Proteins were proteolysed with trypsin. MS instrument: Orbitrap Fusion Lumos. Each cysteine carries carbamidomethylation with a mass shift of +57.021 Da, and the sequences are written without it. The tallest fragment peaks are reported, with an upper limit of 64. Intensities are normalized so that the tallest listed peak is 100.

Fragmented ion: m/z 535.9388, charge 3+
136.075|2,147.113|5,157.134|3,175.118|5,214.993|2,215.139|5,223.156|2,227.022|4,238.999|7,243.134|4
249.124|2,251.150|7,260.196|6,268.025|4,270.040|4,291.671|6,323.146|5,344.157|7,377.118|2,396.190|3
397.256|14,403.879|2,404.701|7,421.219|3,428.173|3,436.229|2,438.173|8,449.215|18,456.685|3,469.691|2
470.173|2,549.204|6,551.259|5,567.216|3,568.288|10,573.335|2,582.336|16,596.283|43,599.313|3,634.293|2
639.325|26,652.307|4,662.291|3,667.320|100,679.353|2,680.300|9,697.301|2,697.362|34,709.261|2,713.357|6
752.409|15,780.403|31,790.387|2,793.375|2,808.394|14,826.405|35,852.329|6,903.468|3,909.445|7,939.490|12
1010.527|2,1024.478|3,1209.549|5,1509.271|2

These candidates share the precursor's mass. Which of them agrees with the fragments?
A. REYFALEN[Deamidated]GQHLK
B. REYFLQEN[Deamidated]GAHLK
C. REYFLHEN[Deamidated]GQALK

The answer is A.

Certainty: 0.99
Interpreted peaks:
m/z 136.075: imm(Y)
m/z 147.113: y(1)
m/z 215.139: int LE-28
m/z 223.156: int HL-28
m/z 243.134: int LE
m/z 251.150: int HL
m/z 260.196: y(2)
m/z 291.671: y(5)^2+
m/z 323.146: int GQH
m/z 397.256: y(3)
m/z 404.701: y(7)-18^2+
m/z 421.219: a(3)
m/z 436.229: int GQHL
m/z 438.173: int N[Deamidated]GQH
m/z 449.215: b(3)
m/z 568.288: a(4)
m/z 582.336: y(5)
m/z 596.283: b(4)
m/z 639.325: a(5)
m/z 667.320: b(5)
m/z 697.362: y(6)
m/z 752.409: a(6)
m/z 780.403: b(6)
m/z 808.394: y(7)-18
m/z 826.405: y(7)
m/z 909.445: b(7)
m/z 939.490: y(8)
m/z 1010.527: y(9)
m/z 1024.478: b(8)
m/z 1209.549: b(10)